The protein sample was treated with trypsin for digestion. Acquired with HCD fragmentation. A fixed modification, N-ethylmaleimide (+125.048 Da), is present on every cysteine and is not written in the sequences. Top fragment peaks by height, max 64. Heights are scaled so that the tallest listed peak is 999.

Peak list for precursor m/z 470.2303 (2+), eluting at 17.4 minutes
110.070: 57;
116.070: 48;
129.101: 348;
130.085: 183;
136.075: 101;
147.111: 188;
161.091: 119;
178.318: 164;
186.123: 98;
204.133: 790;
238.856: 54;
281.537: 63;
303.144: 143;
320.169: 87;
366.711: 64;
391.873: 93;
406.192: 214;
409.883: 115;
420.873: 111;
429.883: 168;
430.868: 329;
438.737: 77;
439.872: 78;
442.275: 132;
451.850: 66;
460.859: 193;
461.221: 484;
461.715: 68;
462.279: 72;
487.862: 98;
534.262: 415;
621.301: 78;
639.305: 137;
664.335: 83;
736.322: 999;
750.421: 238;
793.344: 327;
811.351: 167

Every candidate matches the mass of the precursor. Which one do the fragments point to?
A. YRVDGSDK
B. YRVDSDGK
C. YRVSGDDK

B
How many b and y ions match? 5 for A, 8 for B and 3 for C.

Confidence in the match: 99%
Assigned peaks: 736.32 = b(6), 204.13 = y(2), 461.22 = parent-H2O^2, 534.26 = b(4), 129.10 = y(1)-H2O, 793.34 = b(7), 406.19 = y(4), 147.11 = y(1), 130.09 = y(1)-NH3, 303.14 = b(2)-NH3, 136.08 = Imm-Y, 186.12 = y(2)-H2O, 320.17 = b(2), 621.30 = b(5), 461.72 = parent-NH3^2